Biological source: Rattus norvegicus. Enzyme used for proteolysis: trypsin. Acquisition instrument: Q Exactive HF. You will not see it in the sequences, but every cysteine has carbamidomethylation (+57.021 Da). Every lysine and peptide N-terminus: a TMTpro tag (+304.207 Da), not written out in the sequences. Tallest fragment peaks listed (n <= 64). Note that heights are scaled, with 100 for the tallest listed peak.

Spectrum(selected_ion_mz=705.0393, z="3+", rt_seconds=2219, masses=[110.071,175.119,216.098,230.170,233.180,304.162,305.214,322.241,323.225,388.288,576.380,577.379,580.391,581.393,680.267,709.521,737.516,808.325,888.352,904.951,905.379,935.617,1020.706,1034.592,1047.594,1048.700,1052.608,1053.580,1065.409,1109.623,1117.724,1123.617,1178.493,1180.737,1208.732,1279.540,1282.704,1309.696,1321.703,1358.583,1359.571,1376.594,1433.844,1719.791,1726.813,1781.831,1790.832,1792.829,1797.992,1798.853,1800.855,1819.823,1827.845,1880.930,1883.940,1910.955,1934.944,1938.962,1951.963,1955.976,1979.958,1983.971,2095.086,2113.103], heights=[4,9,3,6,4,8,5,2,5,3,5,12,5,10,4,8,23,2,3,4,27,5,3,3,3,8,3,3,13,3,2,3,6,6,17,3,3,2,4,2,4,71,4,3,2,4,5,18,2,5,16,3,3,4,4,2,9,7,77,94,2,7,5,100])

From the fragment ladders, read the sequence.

The precursor is at m/z 705.0393, its charge is 3+, and its neutral mass is 2112.096 Da.

Starting from water plus a proton (19.018), the y series reads from the C-terminus:
y1 175.119: +156.101 = R
y2 304.162: +129.043 = E
y? 680.267: +376.105 = an unread stretch
y? 808.325: +128.058 = Q
y? 905.379: +97.054 = P
y? 1065.409: +160.030 = C(+57.02)
y? 1178.493: +113.084 = L/I
y? 1279.540: +101.047 = T
y? 1376.594: +97.054 = P
Last y ion to MH+: 736.51 = K(+304.21) with the terminal +304.21

b ions, from the N-terminus, starting at a proton (1.007):
b1 737.516: +736.509 = K(+304.21) with the terminal +304.21
b3 935.617: +198.101 = a gap that could be P + T
b4 1048.700: +113.083 = L/I
b5 1208.732: +160.032 = C(+57.02)
b7 1433.844: +225.112 = a gap that could be P + Q

These singly charged ions give only part of the sequence: KPTLCPQ(376.105 Da)ER. Any L could be I.

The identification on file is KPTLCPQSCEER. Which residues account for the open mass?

SC(cam)E weighs 376.105, for the gap of 376.105.
The whole peptide comes to 2112.095 Da, against 2112.096 measured.

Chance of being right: 99%
Fragment assignments: 175.119 = y1; 304.162 = y2; 305.214 = cleaved tag; 680.267 = y5; 709.521 = a1; 737.516 = b1; 808.325 = y6; 888.352 = y7-NH3; 905.379 = y7; 935.617 = b3; 1020.706 = a4; 1048.700 = b4; 1065.409 = y8; 1178.493 = y9; 1180.737 = a5; 1208.732 = b5; 1279.540 = y10; 1358.583 = y11-H2O; 1359.571 = y11-NH3; 1376.594 = y11; 1433.844 = b7; 2113.103 = p